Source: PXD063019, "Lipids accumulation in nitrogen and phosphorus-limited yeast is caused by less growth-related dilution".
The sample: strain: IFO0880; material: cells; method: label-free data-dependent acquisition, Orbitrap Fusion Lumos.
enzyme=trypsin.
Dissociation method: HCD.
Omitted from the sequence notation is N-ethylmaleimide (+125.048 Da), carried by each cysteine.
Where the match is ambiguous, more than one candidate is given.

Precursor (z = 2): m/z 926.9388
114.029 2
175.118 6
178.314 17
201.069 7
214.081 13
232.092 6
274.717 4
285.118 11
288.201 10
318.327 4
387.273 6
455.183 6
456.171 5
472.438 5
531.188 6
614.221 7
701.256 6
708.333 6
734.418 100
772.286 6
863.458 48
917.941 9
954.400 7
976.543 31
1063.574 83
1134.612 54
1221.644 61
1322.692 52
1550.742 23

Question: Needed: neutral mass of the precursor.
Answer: Taking the proton mass 1.00728 off the m/z and then multiplying by 2 gives 1851.863 Da.

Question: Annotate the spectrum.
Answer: y1 +R (175.118); y2 +L (288.201); y3 +V (387.273); y6 +PSY (734.418); y7 +E (863.458); y8 +L (976.543); y9 +S (1063.574); y10 +A (1134.612); y11 +S (1221.644); y12 +T (1322.692); y13 +C (1550.742); b3 +SGS (232.092); b5 +AC (531.188); b3-18 (214.081); b4-18 (285.118); b6-18 (614.221); b7-18 (701.256); b8-18 (772.286); precursor-18^2 (917.941)

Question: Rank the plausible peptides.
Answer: SGSACTSASLEPSYVLR (99%)

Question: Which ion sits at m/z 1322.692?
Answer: The peak at m/z 1322.692 is y12: the last 12 residues (TSASLEPSYVLR), charge 1+.